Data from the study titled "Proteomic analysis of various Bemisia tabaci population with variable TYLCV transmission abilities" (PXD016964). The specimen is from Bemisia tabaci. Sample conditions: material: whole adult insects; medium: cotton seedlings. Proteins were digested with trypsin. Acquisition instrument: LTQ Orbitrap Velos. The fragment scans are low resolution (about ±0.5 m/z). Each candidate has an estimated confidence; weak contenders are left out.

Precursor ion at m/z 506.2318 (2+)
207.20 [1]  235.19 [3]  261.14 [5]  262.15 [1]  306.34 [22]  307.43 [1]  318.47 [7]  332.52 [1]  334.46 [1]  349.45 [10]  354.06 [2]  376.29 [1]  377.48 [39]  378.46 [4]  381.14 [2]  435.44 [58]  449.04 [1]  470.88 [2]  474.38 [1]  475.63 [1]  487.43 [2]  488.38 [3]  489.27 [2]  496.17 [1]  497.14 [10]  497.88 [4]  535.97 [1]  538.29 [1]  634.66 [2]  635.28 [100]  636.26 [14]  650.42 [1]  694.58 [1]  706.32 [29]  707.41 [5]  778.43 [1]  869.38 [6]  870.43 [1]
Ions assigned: 635.28: y5+, 318.47: y5++, 706.32: y6+, 354.06: y6++, 869.38: y7+, 435.44: y7++, 470.88: y8++, 306.34: b3+, 377.48: b4+, 497.14: p-H2O++, 378.46: b4+ isotope, 636.26: y5+ isotope, 707.41: y6+ isotope, 870.43: y7+ isotope
Possible identities:
1. AAYAPEM[Oxidation]SR	99%
Mods: oxidation on M7; Calculated monoisotopic mass: 1010.4491 Da; Precursor mass error: -0.1 ppm; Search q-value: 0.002; Protein: Uncharacterized protein (BEMITA_LOCUS10392, A0A9P0F6H8); Protein's organism: Bemisia tabaci; Precursor neutral mass: 1010.449 Da; Order not fixed by the main ion series: P5-R9